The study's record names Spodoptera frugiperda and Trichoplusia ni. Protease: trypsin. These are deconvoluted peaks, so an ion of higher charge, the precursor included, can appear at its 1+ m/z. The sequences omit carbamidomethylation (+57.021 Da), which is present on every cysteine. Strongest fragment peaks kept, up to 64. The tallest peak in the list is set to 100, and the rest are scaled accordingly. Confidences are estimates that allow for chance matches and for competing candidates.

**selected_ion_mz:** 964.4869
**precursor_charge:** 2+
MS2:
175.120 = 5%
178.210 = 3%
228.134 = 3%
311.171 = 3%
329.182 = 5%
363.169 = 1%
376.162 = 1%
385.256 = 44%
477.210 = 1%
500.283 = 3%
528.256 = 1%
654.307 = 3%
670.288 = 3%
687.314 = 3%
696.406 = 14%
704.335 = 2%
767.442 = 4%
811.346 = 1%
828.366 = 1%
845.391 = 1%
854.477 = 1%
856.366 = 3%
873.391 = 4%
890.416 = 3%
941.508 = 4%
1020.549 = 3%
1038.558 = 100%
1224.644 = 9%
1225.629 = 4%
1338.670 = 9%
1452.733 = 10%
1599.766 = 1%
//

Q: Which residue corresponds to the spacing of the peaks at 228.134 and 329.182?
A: Gap of 101.048 observed, consistent with residue mass 101.048 for threonine (T).

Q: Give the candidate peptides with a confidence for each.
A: LNTFNNWPSSAPVDPIR
Est. probability: 0.99
Runners-up: -

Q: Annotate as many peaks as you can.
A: y1 = 175.120, y3 = 385.256, y4 = 500.283, y6 = 696.406, y7 = 767.442, y8 = 854.477, y9 = 941.508, y10 = 1038.558, y11 = 1224.644, y12 = 1338.670, y13 = 1452.733, b2 = 228.134, b3 = 329.182, b6 = 704.335, b7 = 890.416, y10-H2O = 1020.549, b3-H2O = 311.171, b6-NH3 = 687.314, b7-NH3 = 873.391, int(NTF) = 363.169, int(FNN) = 376.162, int(NTFN) = 477.210

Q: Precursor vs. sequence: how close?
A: The error is +0.2 ppm relative to the theoretical m/z of 964.4867.

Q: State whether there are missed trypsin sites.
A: None present.

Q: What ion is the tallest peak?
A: Assignment for m/z 1038.558: y10, i.e. the last 10 residues (PSSAPVDPIR), charge 1+.